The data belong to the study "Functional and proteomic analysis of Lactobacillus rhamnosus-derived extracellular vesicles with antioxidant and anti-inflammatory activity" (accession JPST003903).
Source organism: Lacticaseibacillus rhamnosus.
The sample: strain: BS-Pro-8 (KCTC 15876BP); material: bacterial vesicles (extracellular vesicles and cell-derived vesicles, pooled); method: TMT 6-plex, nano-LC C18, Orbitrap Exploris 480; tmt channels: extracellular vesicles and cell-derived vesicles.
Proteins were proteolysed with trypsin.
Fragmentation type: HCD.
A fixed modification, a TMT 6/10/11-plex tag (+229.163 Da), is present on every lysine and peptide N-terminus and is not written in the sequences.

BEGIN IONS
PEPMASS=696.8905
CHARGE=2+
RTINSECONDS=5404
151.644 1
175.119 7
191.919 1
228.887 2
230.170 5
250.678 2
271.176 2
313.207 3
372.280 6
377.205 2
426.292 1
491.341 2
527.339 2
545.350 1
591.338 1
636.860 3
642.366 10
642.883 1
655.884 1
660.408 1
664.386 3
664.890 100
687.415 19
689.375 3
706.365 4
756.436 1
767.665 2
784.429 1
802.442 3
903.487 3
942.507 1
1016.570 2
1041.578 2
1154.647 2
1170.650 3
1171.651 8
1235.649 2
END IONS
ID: M(+15.99)ITN(+0.98)GVGSVLR (confidence 99%)
Mods: oxidation on M1 and deamidation on N4; Elemental formula: C56[13C]4H106N15[15N]O19S; Calculated monoisotopic mass: 1391.7645 Da; Intensity explained: 77%; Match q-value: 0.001; From protein: Transcriptional regulator (BWR10_10585, A0A0D6U5T3); Location: 1-11; Stretches of unproven order: G5-L10
Peak assignments: 175.119 = y1; 687.415 = y7; 802.442 = y8; 903.487 = y9; 1016.570 = y10; 377.205 = b1; 591.338 = b3; 706.365 = b4; 271.176 = y2-NH3; 784.429 = y8-H2O; 426.292 = b2-CH4SO; 527.339 = b3-CH4SO; 642.366 = b4-CH4SO; 942.507 = b8-CH4SO; 1041.578 = b9-CH4SO; 664.890 = precursor-CH4SO++; 230.170 = intact tag